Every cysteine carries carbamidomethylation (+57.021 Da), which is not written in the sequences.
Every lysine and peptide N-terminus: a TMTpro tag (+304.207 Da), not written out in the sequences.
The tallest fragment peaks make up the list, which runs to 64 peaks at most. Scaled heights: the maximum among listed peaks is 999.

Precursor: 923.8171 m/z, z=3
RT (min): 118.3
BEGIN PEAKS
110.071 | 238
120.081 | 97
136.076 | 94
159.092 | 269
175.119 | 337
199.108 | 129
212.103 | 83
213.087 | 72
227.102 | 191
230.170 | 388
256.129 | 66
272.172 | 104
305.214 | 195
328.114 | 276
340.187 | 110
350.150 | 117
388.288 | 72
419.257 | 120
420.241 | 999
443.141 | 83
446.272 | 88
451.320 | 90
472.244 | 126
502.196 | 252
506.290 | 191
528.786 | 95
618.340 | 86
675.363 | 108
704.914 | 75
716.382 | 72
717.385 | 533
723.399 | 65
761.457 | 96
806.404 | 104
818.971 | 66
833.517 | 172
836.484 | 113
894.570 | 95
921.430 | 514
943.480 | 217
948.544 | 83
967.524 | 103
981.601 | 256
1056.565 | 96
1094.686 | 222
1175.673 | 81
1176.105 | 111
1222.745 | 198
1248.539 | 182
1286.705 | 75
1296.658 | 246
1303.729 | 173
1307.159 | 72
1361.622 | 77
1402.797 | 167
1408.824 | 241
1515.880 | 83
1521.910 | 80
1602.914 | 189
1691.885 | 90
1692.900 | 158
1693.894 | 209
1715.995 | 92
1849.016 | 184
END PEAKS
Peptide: DPTGMDPDDIWQLSSSLKR
Conf.: 0.99
Molecular formula: C108[13C]14H195N27[15N]4O39S; Calculated mass: 2768.4300 Da; Mass error: -0.2 ppm; Bond coverage: 13 of 18; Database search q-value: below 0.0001; Protein: Signal peptidase complex subunit 2 (SPCS2, Q15005); Protein positions: 147-165; Order taken from the database: P2-T3, P7-D8, S15-K18
Peak annotations: {"175.119": "y1 +R", "894.570": "y5", "981.601": "y6 +S", "1094.686": "y7 +L", "1222.745": "y8 +Q", "1408.824": "y9 +W", "704.914": "y9++", "1521.910": "y10 +I", "761.457": "y10++", "818.971": "y11++ +D", "1849.016": "y13 +PD", "420.241": "b1 +D", "618.340": "b3 +PT", "675.363": "b4 +G", "806.404": "b5 +M", "921.430": "b6 +D", "1248.539": "b9 +PDD", "1361.622": "b10 +I", "256.129": "internal-PTG", "328.114": "internal-DPD", "443.141": "internal-DPDD", "502.196": "internal-PTGMD", "159.092": "immonium W", "305.214": "tag ion"}
Probable co-eluting peptide: FVDGLMIHSGDPVNYYVDTAVR/3 at m/z 924.80, with y4 446.272, b4 723.399, b5 836.484, b6 967.524, y11 1296.658

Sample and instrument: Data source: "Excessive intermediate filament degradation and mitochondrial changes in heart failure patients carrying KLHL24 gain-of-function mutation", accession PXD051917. Species of origin: Homo sapiens. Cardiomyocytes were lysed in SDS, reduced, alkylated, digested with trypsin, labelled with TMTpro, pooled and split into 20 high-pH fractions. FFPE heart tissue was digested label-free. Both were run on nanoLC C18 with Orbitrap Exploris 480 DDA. Digestion protease: trypsin. Instrument: Orbitrap Exploris 480 (fragmentation by HCD).